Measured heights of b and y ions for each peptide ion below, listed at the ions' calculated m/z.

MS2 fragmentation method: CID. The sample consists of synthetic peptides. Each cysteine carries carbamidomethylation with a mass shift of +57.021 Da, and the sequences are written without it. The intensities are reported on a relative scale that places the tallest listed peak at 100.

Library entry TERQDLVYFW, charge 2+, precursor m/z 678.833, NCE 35
205.097 Th / 10 (y1)
231.098 Th / 1 (b2)
352.166 Th / 43 (y2)
372.188 Th / 1 (b6++)
387.199 Th / 2 (b3)
421.722 Th / 1 (b7++)
503.254 Th / 9 (b8++)
515.229 Th / 50 (y3)
515.257 Th / 50 (b4)
563.788 Th / 2 (y8++)
576.788 Th / 44 (b9++)
614.297 Th / 11 (y4)
628.309 Th / 1 (y9++)
630.284 Th / 3 (b5)
727.381 Th / 1 (y5)
743.368 Th / 16 (b6)
842.408 Th / 100 (y6)
842.437 Th / 100 (b7)
970.467 Th / 1 (y7)
1005.500 Th / 67 (b8)
1126.568 Th / 1 (y8)
1152.568 Th / 40 (b9)
1255.611 Th / 1 (y9)

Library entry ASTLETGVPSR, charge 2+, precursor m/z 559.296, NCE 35
159.076 Th / 1 (b2)
175.119 Th / 1 (y1)
258.150 Th / 1 (y5++)
260.124 Th / 1 (b3)
262.151 Th / 1 (y2)
359.204 Th / 100 (y3)
373.196 Th / 4 (y7++)
373.208 Th / 4 (b4)
429.738 Th / 1 (y8++)
458.272 Th / 13 (y4)
480.261 Th / 8 (y9++)
502.251 Th / 11 (b5)
515.294 Th / 26 (y5)
523.777 Th / 1 (y10++)
603.298 Th / 10 (b6)
616.341 Th / 27 (y6)
660.320 Th / 6 (b7)
745.384 Th / 22 (y7)
759.388 Th / 58 (b8)
856.441 Th / 1 (b9)
858.468 Th / 4 (y8)
943.473 Th / 1 (b10)
959.516 Th / 1 (y9)
1046.548 Th / 1 (y10)

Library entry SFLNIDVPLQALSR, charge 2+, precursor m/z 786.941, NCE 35
235.108 Th / 2 (b2)
262.151 Th / 3 (y2)
348.192 Th / 4 (b3)
375.235 Th / 5 (y3)
442.272 Th / 2 (y8++)
446.272 Th / 8 (y4)
462.235 Th / 9 (b4)
556.327 Th / 1 (y10++)
574.331 Th / 5 (y5)
575.319 Th / 27 (b5)
613.349 Th / 2 (y11++)
669.891 Th / 13 (y12++)
687.415 Th / 3 (y6)
690.346 Th / 11 (b6)
743.425 Th / 1 (y13++)
784.468 Th / 1 (y7)
789.414 Th / 1 (b7)
883.536 Th / 28 (y8)
886.467 Th / 1 (b8)
998.563 Th / 100 (y9)
999.551 Th / 30 (b9)
1111.647 Th / 17 (y10)
1127.609 Th / 4 (b10)
1198.647 Th / 3 (b11)
1225.690 Th / 12 (y11)
1311.731 Th / 4 (b12)
1338.774 Th / 1 (y12)
1398.763 Th / 1 (b13)

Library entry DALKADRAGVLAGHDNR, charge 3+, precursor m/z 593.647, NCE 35
175.119 Th / 1 (y1)
187.071 Th / 2 (b2)
271.128 Th / 3 (y4++)
289.162 Th / 35 (y2)
299.638 Th / 5 (y5++)
300.155 Th / 5 (b3)
335.157 Th / 2 (y6++)
385.711 Th / 2 (b7++)
391.699 Th / 5 (y7++)
404.189 Th / 2 (y3)
421.230 Th / 1 (b8++)
428.250 Th / 2 (b4)
441.233 Th / 1 (y8++)
449.741 Th / 1 (b9++)
469.744 Th / 1 (y9++)
499.275 Th / 8 (b10++)
499.287 Th / 8 (b5)
505.262 Th / 1 (y10++)
541.248 Th / 7 (y4)
555.817 Th / 36 (b11++)
583.313 Th / 6 (y11++)
598.269 Th / 3 (y5)
614.314 Th / 3 (b6)
619.846 Th / 1 (b13++)
640.826 Th / 8 (y12++)
669.306 Th / 14 (y6)
676.345 Th / 50 (y13++)
688.376 Th / 10 (b14++)
740.392 Th / 34 (y14++)
745.889 Th / 100 (b15++)
770.416 Th / 2 (b7)
782.390 Th / 6 (y7)
796.934 Th / 7 (y15++)
802.911 Th / 2 (b16++)
832.453 Th / 1 (y16++)
841.453 Th / 1 (b8)
881.459 Th / 1 (y8)
898.474 Th / 1 (b9)
938.480 Th / 1 (y9)
997.543 Th / 4 (b10)
1009.517 Th / 1 (y10)
1110.627 Th / 2 (b11)
1181.664 Th / 2 (b12)
1238.685 Th / 1 (b13)

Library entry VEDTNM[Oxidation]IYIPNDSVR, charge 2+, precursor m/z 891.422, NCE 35
274.187 Th / 1 (y2)
344.145 Th / 1 (b3)
361.219 Th / 1 (y3)
400.717 Th / 1 (y7++)
445.193 Th / 1 (b4)
476.246 Th / 1 (y4)
482.248 Th / 1 (y8++)
559.236 Th / 1 (b5)
590.289 Th / 1 (y5)
612.308 Th / 1 (y10++)
669.330 Th / 1 (y11++)
687.342 Th / 100 (y6)
706.271 Th / 2 (b6)
719.853 Th / 1 (y12++)
777.367 Th / 1 (y13++)
800.426 Th / 22 (y7)
819.355 Th / 7 (b7)
841.888 Th / 1 (y14++)
963.489 Th / 20 (y8)
982.419 Th / 10 (b8)
1076.573 Th / 6 (y9)
1095.503 Th / 43 (b9)
1192.555 Th / 1 (b10)
1223.609 Th / 2 (y10)
1306.598 Th / 1 (b11)
1337.652 Th / 1 (y11)
1421.625 Th / 1 (b12)
1438.699 Th / 1 (y12)
1508.657 Th / 1 (b13)
1553.726 Th / 1 (y13)
1607.726 Th / 1 (b14)

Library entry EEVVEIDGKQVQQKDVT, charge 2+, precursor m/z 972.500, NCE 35
334.161 Th / 1 (y3)
358.161 Th / 8 (b3)
457.229 Th / 8 (b4)
462.256 Th / 8 (y4)
473.254 Th / 1 (y8++)
500.253 Th / 1 (b9++)
537.301 Th / 1 (y9++)
564.283 Th / 1 (b10++)
565.812 Th / 3 (y10++)
586.272 Th / 9 (b5)
590.314 Th / 5 (y5)
623.325 Th / 1 (y11++)
677.846 Th / 1 (b12++)
679.867 Th / 3 (y12++)
699.356 Th / 11 (b6)
718.373 Th / 6 (y6)
741.875 Th / 4 (b13++)
744.389 Th / 5 (y13++)
793.923 Th / 10 (y14++)
805.923 Th / 4 (b14++)
814.383 Th / 16 (b7)
817.441 Th / 8 (y7)
843.457 Th / 9 (y15++)
863.436 Th / 100 (b15++)
871.404 Th / 3 (b8)
907.978 Th / 4 (y16++)
912.971 Th / 95 (b16++)
945.500 Th / 6 (y8)
999.499 Th / 4 (b9)
1073.595 Th / 3 (y9)
1127.558 Th / 17 (b10)
1130.616 Th / 47 (y10)
1226.626 Th / 22 (b11)
1245.643 Th / 23 (y11)
1354.685 Th / 16 (b12)
1358.727 Th / 13 (y12)
1482.743 Th / 11 (b13)
1487.770 Th / 11 (y13)
1586.838 Th / 3 (y14)
1610.838 Th / 1 (b14)
1685.907 Th / 1 (y15)

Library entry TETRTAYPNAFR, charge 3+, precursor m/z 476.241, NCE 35
175.119 Th / 1 (y1)
197.116 Th / 1 (y3++)
231.098 Th / 9 (b2)
244.627 Th / 1 (b4++)
254.137 Th / 1 (y4++)
295.151 Th / 2 (b5++)
302.664 Th / 100 (y5++)
322.187 Th / 9 (y2)
330.669 Th / 7 (b6++)
332.145 Th / 1 (b3)
384.195 Th / 9 (y6++)
393.224 Th / 8 (y3)
412.201 Th / 21 (b7++)
419.714 Th / 1 (y7++)
460.727 Th / 4 (b8++)
470.238 Th / 7 (y8++)
488.246 Th / 2 (b4)
507.267 Th / 12 (y4)
517.749 Th / 4 (b9++)
548.288 Th / 3 (y9++)
553.267 Th / 2 (b10++)
589.294 Th / 1 (b5)
598.812 Th / 77 (y10++)
604.320 Th / 66 (y5)
626.801 Th / 1 (b11++)
660.331 Th / 14 (b6)
663.333 Th / 4 (y11++)
767.383 Th / 6 (y6)
823.394 Th / 33 (b7)
838.421 Th / 1 (y7)
939.468 Th / 1 (y8)
1034.490 Th / 1 (b9)
1095.569 Th / 1 (y9)